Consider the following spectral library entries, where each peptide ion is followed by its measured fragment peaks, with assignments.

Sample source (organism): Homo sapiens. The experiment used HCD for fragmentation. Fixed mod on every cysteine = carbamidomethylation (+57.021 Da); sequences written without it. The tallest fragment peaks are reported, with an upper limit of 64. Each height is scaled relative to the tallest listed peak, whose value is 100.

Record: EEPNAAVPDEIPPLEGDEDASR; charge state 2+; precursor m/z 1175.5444
175.119 / 8 <y1+>, 183.055 / 4, 212.103 / 8 <PN internal>, 213.086 / 3 <PD internal>, 227.103 / 3 <EP internal>, 242.150 / 10 <AAV internal>, 272.172 / 6, 283.140 / 8 <PNA internal>, 294.180 / 3, 333.188 / 5 <y3+>,
342.129 / 8 <PDE internal>, 354.177 / 12 <PNAA internal>, 425.251 / 3, 427.219 / 3, 438.270 / 2, 452.177 / 13 <b4-H2O+>, 453.245 / 8 <PNAAV internal>, 454.242 / 3, 455.212 / 8 <PDEI internal>, 495.218 / 4,
505.202 / 5, 523.215 / 92 <b5-H2O+>, 554.281 / 4, 566.256 / 3, 576.243 / 2, 577.248 / 7 <y5+>, 593.272 / 9 <y11++>, 594.251 / 97 <b6-H2O+>, 624.329 / 3, 665.322 / 4,
693.319 / 27 <b7-H2O+>, 749.303 / 9 <y7+>, 781.425 / 3, 798.449 / 3, 818.412 / 4, 820.378 / 4 <y15++>, 846.407 / 3, 869.916 / 2 <y16++>, 870.409 / 3, 878.342 / 3 <y8+>,
891.435 / 2, 996.496 / 3, 1033.528 / 2, 1056.575 / 4, 1086.572 / 4, 1088.483 / 5 <y10+>, 1111.526 / 5, 1112.554 / 3, 1154.516 / 4, 1154.858 / 3,
1167.539 / 4 <y11-H2O+>, 1168.521 / 3 <y11-NH3+>, 1185.537 / 92 <y11+>, 1281.624 / 3, 1298.616 / 6 <y12+>, 1321.638 / 2, 1377.681 / 4, 1427.676 / 6 <y13+>, 1429.667 / 4, 1515.705 / 2,
1552.698 / 15, 1621.743 / 4 <y15-H2O+>, 1639.747 / 100 <y15+>, 1738.814 / 7 <y16+>
Conf.: fairly high